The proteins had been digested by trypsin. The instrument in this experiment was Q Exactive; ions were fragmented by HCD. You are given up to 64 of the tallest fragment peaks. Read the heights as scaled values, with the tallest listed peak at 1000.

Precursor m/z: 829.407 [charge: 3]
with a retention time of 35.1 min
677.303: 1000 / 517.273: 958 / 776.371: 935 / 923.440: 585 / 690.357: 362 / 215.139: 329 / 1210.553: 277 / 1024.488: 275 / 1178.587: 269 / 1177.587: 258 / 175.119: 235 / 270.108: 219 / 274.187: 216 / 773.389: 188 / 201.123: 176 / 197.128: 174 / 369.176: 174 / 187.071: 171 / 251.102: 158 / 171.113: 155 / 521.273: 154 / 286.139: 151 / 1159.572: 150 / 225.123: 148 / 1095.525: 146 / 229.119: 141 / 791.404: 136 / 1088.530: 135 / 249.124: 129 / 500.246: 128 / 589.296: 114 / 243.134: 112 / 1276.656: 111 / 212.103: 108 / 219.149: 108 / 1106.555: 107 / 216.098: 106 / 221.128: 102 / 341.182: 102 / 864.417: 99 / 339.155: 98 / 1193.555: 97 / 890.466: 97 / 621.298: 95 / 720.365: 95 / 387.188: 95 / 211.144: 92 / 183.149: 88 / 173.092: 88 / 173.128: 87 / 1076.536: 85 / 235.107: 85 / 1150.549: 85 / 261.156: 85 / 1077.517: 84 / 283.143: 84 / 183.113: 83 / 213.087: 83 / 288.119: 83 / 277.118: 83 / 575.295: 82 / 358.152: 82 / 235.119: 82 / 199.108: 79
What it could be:
1) ELGSPHGISLDAVDATFVC[Carbamidomethyl]PGTSR (prob. 99%)
PTMs: carbamidomethylation on C19
Formula: C106H168N30O37S
Monoisotopic mass: 2485.1907 Da
Matched intensity: 75%
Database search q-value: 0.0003
Neutral mass: 2485.199 Da
Order not fixed by the main ion series: E1-L2, G3-S4, P5-H6, G7-I8, S9-D11, P20-S23
Explained peaks: 171.113: internal LG, 173.092: internal AT, 173.128: internal IS-CO, 175.119: y1, 183.113: internal IS-H2O, 187.071: internal DA, 201.123: internal IS, 215.139: a2, 221.128: internal TF-CO, 225.123: b2-H2O, 229.119: internal LD, 235.119: internal PH, 243.134: b2, 249.124: internal TF, 270.108: internal DAT-H2O, 286.139: internal DAV, 288.119: internal DAT, 339.155: y6++, 369.176: b4-H2O, 387.188: b4, 500.246: y5-NH3, 517.273: y5, 589.296: b12++, 621.298: b6, 677.303: y6, 773.389: b8-H2O, 776.371: y7, 791.404: b8, 923.440: y8, 1024.488: y9, 1077.517: y10-H2O, 1088.530: b11-H2O, 1095.525: y10, 1106.555: b11, 1159.572: b12-H2O, 1177.587: b12, 1178.587: b12 iso1, 1210.553: y11, 1276.656: b13